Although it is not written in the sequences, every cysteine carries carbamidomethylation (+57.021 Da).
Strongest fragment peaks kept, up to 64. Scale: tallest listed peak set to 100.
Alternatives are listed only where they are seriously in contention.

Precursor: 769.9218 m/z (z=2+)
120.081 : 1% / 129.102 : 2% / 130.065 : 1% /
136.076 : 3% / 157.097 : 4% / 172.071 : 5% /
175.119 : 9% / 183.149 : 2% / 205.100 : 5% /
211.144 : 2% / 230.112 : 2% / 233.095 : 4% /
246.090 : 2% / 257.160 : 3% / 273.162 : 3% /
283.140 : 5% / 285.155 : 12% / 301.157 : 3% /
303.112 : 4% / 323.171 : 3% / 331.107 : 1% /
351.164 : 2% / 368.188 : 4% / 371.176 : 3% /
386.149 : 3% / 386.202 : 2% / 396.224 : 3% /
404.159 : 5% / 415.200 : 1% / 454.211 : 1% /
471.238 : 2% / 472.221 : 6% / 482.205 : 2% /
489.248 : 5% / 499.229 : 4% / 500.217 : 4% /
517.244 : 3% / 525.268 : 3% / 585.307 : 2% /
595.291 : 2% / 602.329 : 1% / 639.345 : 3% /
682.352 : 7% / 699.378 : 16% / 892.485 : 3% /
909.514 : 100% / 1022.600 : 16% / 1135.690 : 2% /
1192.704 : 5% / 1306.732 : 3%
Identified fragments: 175.119 y1 +R | 602.329 y5 | 699.378 y6 +P | 909.514 y8 +PI | 1022.600 y9 +I | 1135.690 y10 +L | 1192.704 y11 +G | 233.095 b2 +TM | 404.159 b4 +NG | 517.244 b5 +L | 682.352 y6-NH3 | 892.485 y8-NH3 | 386.149 b4-H2O | 499.229 b5-H2O | 500.217 b5-NH3 | 205.100 a2 | 489.248 a5 | 172.071 internal NG | 183.149 internal IP-CO | 211.144 internal IP | 246.090 internal MN | 283.140 internal PGQ | 285.155 internal NGL | 303.112 internal MNG | 396.224 internal IPGQ | 525.268 internal PGQLE
Shortlist:
1. TMNGLIPIPGQLER - firm
Mods: none
Precursor mass error: +0.3 ppm
Share of listed intensity explained: 80%
Precursor neutral mass: 1537.829 Da

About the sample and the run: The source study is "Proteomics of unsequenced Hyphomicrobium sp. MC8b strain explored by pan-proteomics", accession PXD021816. Source species: Hyphomicrobium sp. MC8b. Sample details: strain: MC8b; material: cells; medium: mineral minimal medium; time: exponential phase; genome: PRJEB40967. The protease used was trypsin. The mass spectrometer used for acquisition was Q Exactive HF.